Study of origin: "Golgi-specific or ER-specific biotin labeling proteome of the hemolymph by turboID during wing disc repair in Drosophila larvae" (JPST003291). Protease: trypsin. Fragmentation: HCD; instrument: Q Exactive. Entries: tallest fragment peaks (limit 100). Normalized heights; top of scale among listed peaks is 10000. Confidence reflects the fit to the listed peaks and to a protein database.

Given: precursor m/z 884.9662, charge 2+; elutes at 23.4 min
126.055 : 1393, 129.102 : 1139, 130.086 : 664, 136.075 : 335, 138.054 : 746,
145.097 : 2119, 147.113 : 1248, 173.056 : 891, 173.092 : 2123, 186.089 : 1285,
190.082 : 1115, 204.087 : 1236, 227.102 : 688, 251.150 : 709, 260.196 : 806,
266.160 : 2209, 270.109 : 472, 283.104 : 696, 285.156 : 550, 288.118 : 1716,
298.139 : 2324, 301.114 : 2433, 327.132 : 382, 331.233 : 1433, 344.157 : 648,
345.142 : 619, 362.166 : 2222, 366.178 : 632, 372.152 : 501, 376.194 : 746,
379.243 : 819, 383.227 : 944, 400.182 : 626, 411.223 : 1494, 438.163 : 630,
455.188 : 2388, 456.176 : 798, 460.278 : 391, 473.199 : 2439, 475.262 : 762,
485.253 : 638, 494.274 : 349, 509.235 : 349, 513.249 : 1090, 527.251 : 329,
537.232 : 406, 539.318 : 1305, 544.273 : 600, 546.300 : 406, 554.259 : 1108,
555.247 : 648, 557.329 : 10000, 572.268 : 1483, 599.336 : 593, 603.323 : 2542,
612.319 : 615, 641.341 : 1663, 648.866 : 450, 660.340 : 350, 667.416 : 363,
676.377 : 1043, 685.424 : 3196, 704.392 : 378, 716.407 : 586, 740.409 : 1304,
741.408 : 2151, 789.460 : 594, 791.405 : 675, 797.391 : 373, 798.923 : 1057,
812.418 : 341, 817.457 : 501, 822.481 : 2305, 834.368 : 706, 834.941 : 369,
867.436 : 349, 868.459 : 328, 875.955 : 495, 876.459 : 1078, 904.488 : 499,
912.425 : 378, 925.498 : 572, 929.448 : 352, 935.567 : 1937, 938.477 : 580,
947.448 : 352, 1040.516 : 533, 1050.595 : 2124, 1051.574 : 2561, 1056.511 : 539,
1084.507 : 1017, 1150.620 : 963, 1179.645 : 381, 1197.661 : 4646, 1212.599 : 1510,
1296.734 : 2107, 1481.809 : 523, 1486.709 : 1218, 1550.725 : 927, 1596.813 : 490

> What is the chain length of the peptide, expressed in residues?
16 residues long.

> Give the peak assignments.
147.113 y1+ +K, 260.196 y2+ +I, 331.233 y3+ +A, 460.278 y4+ +E, 557.329 y5+ +P, 685.424 y6+ +K, 822.481 y7+ +H, 935.567 y8+ +L, 1050.595 y9+ +D, 1197.661 y10+ +F, 599.336 y10++, 1296.734 y11+ +V, 648.866 y11++, 1481.809 y13+ +GQ, 741.408 y13++, 798.923 y14++ +D, 173.092 b2+ +TA, 288.118 b3+ +D, 345.142 b4+ +G, 473.199 b5+ +Q, 572.268 b6+ +V, 834.368 b8+ +FD, 947.448 b9+ +L, 1084.507 b10+ +H, 1212.599 b11+ +K, 129.102 y1-H2O+, 130.086 y1-NH3+, 539.318 y5-H2O+, 667.416 y6-H2O+, 1179.645 y10-H2O+, 704.392 y12-NH3++, 270.109 b3-H2O+, 327.132 b4-H2O+, 455.188 b5-H2O+, 456.176 b5-NH3+, 554.259 b6-H2O+, 555.247 b6-NH3+, 145.097 a2+, 544.273 a6+, 1056.511 a10+, 875.955 prec-H2O++, 876.459 prec-NH3++, 173.056 int. DG, 186.089 int. GQ, 227.102 int. PE, 251.150 int. LH, 266.160 int. HK, 285.156 int. GQV, 298.139 int. PEA, 301.114 int. DGQ, 366.178 int. DLH, 372.152 int. ADGQ, 379.243 int. LHK, 400.182 int. DGQV, 411.223 int. PEAI, 494.274 int. DLHK, 513.249 int. FDLH

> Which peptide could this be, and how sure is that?
  TADGQVFDLHKPEAIK (near certain)

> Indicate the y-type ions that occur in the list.
y1, y2, y3, y4, y5, y6, y7, y8, y9, y10, y11, y13 and y14.

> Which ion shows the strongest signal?
At m/z 557.329: y5+, corresponding to the last 5 residues (PEAIK), charge 1+.